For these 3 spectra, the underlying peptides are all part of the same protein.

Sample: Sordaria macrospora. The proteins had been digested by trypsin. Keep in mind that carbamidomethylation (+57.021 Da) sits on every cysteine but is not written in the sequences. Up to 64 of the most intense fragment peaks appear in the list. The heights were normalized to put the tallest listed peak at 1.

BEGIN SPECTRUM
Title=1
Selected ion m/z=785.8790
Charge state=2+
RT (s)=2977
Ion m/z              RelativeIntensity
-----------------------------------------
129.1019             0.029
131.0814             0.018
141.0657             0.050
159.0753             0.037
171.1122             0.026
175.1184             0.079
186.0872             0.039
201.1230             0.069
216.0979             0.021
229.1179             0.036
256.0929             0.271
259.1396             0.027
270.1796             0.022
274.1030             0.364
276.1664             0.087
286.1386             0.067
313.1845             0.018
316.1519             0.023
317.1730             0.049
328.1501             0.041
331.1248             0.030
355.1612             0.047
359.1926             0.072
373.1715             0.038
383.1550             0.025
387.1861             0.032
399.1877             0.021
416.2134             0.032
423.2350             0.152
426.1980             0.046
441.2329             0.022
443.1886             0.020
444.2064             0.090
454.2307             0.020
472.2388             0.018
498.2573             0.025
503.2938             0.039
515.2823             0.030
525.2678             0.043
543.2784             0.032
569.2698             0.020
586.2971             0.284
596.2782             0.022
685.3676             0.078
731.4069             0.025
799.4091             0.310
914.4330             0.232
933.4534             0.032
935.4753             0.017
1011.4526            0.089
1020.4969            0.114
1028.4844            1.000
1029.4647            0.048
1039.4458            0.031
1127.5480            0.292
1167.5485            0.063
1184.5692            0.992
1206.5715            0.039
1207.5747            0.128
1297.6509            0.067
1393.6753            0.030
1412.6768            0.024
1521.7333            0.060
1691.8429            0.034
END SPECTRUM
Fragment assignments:
131.08,a(2)
141.07,b(2)-H2O
159.08,b(2)
171.11,internal LG
175.12,y(1)
201.12,internal DL-CO
229.12,internal DL
256.09,b(3)-H2O
259.14,y(2)-NH3
270.18,internal LGV
274.10,b(3)
276.17,y(2)
286.14,internal DLG
316.15,internal SDL
359.19,a(4)
373.17,internal SDLG
387.19,b(4)
416.21,a(5)
423.24,y(3)
426.20,b(5)-H2O
443.19,internal VNDN
444.21,b(5)
515.28,a(6)
525.27,b(6)-H2O
543.28,b(6)
569.27,y(4)-NH3
586.30,y(4)
685.37,y(5)
799.41,y(6)
914.43,y(7)
1011.45,y(8)-NH3
1028.48,y(8)
1127.55,y(9)
1167.55,y(10)-NH3
1184.57,y(10)
1297.65,y(11)
1412.68,y(12)
Peptide call: ASDLGVNDNVYFTR
Est. probability: 99%
Other candidates: n/a
Probable second peptide in the scan: ANNTDM(ox)GLGASVWSSDLDKAER/3 at m/z 785.03, with b(2) 186.09, y(4) 503.29, y(6) 731.41, y(9) 1020.50, y(10) 1206.57

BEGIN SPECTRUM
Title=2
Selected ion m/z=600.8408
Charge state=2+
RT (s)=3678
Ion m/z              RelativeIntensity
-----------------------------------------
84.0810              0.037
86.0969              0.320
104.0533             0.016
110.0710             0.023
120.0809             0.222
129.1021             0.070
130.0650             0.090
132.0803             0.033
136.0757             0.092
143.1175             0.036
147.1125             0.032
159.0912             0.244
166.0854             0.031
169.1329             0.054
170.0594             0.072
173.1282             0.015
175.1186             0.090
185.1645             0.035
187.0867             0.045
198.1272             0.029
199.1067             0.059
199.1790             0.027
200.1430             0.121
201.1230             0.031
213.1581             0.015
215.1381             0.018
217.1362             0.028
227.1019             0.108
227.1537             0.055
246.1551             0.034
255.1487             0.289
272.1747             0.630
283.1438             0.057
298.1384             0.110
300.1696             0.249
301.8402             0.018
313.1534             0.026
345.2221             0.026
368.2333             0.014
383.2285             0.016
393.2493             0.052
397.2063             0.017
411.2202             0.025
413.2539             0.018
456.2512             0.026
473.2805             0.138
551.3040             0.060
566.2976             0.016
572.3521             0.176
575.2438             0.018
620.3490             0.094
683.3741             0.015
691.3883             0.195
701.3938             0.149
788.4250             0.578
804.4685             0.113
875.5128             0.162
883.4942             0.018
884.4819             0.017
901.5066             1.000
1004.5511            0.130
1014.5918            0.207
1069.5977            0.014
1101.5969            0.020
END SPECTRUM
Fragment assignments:
86.10,imm(L/I)
159.09,imm(W)
173.13,internal LS-CO
175.12,y(1)
201.12,internal LS
246.16,y(2)
272.17,a(2)
300.17,b(2)
345.22,y(3)
413.25,b(3)
456.25,y(4)-NH3
473.28,y(4)
572.35,y(5)
683.37,y(6)-H2O
701.39,y(6)
788.43,y(7)
883.49,y(8)-H2O
884.48,y(8)-NH3
901.51,y(8)
1014.59,y(9)
Peptide call: WLLSEVQVAR
Est. probability: 99%
Other candidates: n/a

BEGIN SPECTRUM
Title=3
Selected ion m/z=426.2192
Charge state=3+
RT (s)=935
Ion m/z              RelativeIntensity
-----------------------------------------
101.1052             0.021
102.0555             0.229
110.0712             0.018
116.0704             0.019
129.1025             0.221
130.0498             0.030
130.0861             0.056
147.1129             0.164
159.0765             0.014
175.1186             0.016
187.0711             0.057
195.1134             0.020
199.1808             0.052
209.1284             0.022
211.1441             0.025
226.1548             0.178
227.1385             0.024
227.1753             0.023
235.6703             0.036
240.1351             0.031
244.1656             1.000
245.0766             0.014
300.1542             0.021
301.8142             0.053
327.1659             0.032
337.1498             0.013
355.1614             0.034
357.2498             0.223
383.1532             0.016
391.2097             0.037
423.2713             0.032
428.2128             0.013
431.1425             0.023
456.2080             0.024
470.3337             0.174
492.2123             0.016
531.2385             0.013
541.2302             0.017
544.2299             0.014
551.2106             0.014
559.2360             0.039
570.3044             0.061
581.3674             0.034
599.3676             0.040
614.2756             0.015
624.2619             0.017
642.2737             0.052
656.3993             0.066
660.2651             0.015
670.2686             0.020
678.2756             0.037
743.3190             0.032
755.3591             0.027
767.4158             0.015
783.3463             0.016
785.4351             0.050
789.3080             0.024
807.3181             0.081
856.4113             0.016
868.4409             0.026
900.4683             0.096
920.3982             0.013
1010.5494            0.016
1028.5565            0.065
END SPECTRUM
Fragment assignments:
102.06,imm(E)
129.10,y(1)-H2O
130.09,y(1)-NH3
147.11,y(1)
159.08,internal EG-CO
187.07,internal EG
199.18,internal LL-CO
211.14,internal LP
226.15,y(2)-H2O
227.14,y(2)-NH3
227.18,internal LL
235.67,y(4)++
244.17,y(2)
245.08,internal DE
300.15,internal GEL
357.25,y(3)
428.21,b(4)-CH4SO
431.14,internal DEGE
470.33,y(4)
492.21,b(4)
581.37,y(5)-H2O
614.28,b(6)-CH4SO
656.40,y(6)
660.27,b(6)-H2O
678.28,b(6)
743.32,b(7)-CH4SO
785.44,y(7)
789.31,b(7)-H2O
807.32,b(7)
900.47,y(8)
920.40,b(8)
1010.55,y(9)-H2O
1028.56,y(9)
Peptide call: M(ox)TKDEGELLPK
Est. probability: 99%
Other candidates: n/a

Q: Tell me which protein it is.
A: 60S ribosomal export protein NMD3 (SMACR_03749, A0A8S8ZFV9).

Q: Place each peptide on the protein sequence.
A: WLLSEVQVAR (427-436), ASDLGVNDNVYFTR (437-450), MTKDEGELLPK (517-527).

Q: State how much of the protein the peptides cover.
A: 6% coverage, from 35 of 607 residues.